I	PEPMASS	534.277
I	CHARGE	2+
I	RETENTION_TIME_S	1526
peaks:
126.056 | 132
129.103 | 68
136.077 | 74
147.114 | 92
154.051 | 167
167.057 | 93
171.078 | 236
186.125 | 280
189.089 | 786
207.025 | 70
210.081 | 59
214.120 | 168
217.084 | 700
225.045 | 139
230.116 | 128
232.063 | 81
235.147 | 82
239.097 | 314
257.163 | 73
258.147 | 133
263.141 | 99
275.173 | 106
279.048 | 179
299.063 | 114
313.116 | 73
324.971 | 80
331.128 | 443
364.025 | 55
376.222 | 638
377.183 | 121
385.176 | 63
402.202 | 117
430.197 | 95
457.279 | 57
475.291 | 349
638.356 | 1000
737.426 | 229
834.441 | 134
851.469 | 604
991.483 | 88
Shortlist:
1. SENVYVTQK [0.99]
Mods: none
Monoisotopic mass: 1066.5295 Da
Intensity explained: 78%
Organism: Homo sapiens
Precursor neutral mass: 1066.539 Da
Assignments: {"129.103": "y1-H2O", "136.077": "imm Y", "147.114": "y1", "186.125": "int(NV-CO)", "189.089": "a2", "214.120": "int(NV)", "217.084": "b2", "230.116": "int(TQ)", "235.147": "int(VY-CO)", "257.163": "y2-H2O", "258.147": "y2-NH3", "263.141": "int(VY)", "275.173": "y2", "313.116": "b3-H2O", "331.128": "b3", "376.222": "y3", "377.183": "int(NVY)", "402.202": "a4", "430.197": "b4", "457.279": "y4-H2O", "475.291": "y4", "638.356": "y5", "737.426": "y6", "834.441": "y7-NH3", "851.469": "y7"}

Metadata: The material is from Homo sapiens. The proteins were cleaved with trypsin. For these spectra the fragmentation method was HCD.